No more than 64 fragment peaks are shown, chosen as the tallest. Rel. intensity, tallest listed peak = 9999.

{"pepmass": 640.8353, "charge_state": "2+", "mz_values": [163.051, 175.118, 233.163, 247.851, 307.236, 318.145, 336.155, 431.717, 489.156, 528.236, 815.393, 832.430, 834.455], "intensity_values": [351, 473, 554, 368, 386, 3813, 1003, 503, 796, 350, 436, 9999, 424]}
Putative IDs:
#1 TSFIPVEAFNR 90%
Modified residues: none
Chemical formula: C59H89N15O17
Precursor error: -0.0 ppm
Explained intensity: 81%
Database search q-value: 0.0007
Species: Caenorhabditis elegans
Peak labels:
m/z 832.430: y7
m/z 318.145: b3-H2O
m/z 336.155: b3
m/z 175.118: y1
m/z 815.393: y7-NH3

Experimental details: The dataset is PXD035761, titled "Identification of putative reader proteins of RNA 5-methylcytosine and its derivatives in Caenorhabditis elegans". The analysed material came from Caenorhabditis elegans. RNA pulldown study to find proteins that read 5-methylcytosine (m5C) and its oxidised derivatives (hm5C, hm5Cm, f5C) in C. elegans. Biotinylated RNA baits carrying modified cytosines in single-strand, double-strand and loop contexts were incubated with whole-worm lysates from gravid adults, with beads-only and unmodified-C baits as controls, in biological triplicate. Protease used: trypsin. Measured on Q Exactive. Fragment peaks have been charge-reduced to 1+ wherever their charge could be determined.